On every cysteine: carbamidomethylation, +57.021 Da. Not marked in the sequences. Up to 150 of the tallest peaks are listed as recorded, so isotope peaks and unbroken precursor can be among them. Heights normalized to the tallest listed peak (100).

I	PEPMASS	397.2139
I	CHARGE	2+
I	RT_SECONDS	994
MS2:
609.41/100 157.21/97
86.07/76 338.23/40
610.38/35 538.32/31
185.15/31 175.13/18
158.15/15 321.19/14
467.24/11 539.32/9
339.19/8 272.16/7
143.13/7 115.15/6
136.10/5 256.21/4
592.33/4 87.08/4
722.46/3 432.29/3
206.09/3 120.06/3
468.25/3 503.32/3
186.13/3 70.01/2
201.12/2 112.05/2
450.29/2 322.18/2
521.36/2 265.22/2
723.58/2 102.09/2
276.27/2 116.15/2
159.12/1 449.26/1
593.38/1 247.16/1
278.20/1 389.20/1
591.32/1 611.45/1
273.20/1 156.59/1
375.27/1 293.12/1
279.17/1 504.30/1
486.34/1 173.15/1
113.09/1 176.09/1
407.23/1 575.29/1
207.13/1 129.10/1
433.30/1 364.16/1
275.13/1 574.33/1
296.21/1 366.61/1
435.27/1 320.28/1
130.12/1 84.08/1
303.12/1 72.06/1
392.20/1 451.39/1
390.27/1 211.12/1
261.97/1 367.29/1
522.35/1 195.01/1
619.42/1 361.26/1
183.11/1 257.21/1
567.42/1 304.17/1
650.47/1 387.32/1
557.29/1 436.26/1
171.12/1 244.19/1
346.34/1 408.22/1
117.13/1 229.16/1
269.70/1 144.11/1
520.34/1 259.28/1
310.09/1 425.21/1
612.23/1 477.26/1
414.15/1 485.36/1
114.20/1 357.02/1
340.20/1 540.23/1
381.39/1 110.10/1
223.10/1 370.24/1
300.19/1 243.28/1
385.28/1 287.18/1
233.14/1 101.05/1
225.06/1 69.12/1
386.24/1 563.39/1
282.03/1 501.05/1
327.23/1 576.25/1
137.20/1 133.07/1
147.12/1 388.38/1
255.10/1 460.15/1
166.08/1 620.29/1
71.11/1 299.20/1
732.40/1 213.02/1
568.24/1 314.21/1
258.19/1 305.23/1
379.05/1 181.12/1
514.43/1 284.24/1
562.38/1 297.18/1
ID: ALAAEYR
Match confidence: 99%
Calculated monoisotopic mass: 792.4130 Da
Intensity explained: 78%
Cleavages seen: 6 of 6
From protein: 14-3-3 protein (TGME49_263090, A0A125YLJ4)
Protein positions: 149-155
Organism: Toxoplasma gondii
Residues the ladder does not order: none
Matched peaks: 86.07 (L/I immonium), 136.10 (Y immonium), 157.21 (a_2), 175.13 (y_1), 185.15 (b_2), 256.21 (b_3), 321.19 (y_2-NH3), 338.23 (y_2), 450.29 (y_3-NH3), 451.39 (y_3-NH3 iso1), 467.24 (y_3), 468.25 (y_3 iso1), 521.36 (y_4-NH3), 522.35 (y_4-NH3 iso1), 538.32 (y_4), 539.32 (y_4 iso1), 592.33 (y_5-NH3), 593.38 (y_5-NH3 iso1), 609.41 (y_5), 610.38 (y_5 iso1), 722.46 (y_6), 723.58 (y_6 iso1)

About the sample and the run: Derived from Toxoplasma gondii. Enzyme: trypsin. Acquisition was done on Orbitrap Eclipse. Fragments were measured at unit resolution, so match them within 0.5 m/z.